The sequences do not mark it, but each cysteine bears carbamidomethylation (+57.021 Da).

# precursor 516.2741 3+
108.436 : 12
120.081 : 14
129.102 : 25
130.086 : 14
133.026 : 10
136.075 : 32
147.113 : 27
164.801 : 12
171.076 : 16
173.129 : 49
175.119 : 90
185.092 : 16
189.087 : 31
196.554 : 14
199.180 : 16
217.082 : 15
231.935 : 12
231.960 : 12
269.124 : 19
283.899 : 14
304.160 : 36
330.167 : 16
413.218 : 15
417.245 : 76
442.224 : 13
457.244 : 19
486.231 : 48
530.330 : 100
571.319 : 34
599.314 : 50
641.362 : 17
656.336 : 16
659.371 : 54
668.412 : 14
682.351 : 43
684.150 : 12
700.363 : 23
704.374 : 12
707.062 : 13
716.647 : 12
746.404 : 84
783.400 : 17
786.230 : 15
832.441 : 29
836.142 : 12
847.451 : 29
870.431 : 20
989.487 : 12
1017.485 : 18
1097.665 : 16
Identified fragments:
ion	m/z
y1 +R	175.119
y2 +E	304.160
y3 +I	417.245
y4 +L	530.330
y5 +E	659.371
y6 +S	746.404
y7 +T	847.451
b4	486.231
b5 +L	599.314
b6 +T	700.363
b9 +TSE	1017.485
y5-H2O	641.362
b2-NH3	269.124
b6-H2O	682.351
b7-H2O	783.400
b8-H2O	870.431
a5	571.319
a9	989.487
internal TS-H2O	171.076
internal TS	189.087
internal SE	217.082
internal SEL	330.167
Sequence: EREALTTSELIER
Conf.: secure, 99%
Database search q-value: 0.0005
Precursor neutral mass: 1545.800 Da
Termini: one end was not made by the enzyme
Order taken from the database: E1-A4

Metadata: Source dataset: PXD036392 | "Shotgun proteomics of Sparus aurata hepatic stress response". Species: Sparus aurata. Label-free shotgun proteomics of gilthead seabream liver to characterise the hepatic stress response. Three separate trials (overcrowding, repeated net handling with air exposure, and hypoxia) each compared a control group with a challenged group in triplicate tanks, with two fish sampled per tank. The sample: material: liver; trial: overcrowding; time: 54 days. Digestion was done with trypsin. Data were collected on Q Exactive.